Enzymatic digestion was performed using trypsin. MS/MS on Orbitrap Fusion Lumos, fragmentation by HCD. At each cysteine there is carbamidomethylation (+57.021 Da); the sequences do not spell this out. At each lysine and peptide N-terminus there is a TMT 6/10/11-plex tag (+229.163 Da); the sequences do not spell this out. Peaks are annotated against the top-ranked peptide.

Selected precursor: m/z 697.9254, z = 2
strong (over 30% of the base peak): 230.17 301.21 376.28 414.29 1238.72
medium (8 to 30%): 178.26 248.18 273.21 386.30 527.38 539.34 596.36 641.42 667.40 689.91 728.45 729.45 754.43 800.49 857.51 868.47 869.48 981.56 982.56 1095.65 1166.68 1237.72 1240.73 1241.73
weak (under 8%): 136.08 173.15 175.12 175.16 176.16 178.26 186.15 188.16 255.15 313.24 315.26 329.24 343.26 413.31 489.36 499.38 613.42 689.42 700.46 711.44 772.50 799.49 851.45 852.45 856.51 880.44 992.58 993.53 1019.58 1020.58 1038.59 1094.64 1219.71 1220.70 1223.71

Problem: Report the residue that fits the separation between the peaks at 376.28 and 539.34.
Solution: The gap equals 163.06 and corresponds to tyrosine (Y), which has a residue mass of 163.06.

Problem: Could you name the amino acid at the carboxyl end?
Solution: K, that is, lysine.

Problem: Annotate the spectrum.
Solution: y1 at 376.28 | y2 at 539.34 | y3 at 596.36 | y4 at 667.40 | y5 at 754.43 | y6 at 868.47 | y7 at 981.56 | y8 at 1094.64 | b1 at 301.21 | b2 at 414.29 | b3 at 527.38 | b4 at 641.42 | b5 at 728.45 | b6 at 799.49 | b7 at 856.51 | b8 at 1019.58 | y6-NH3 at 851.45 | a1 at 273.21 | a2 at 386.30 | a3 at 499.38 | a4 at 613.42 | a5 at 700.46 | Y immonium at 136.08 | tag ion at 230.17

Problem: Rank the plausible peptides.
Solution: AIINSAGYK
Assignment confidence: 0.99

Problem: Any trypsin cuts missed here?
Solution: None.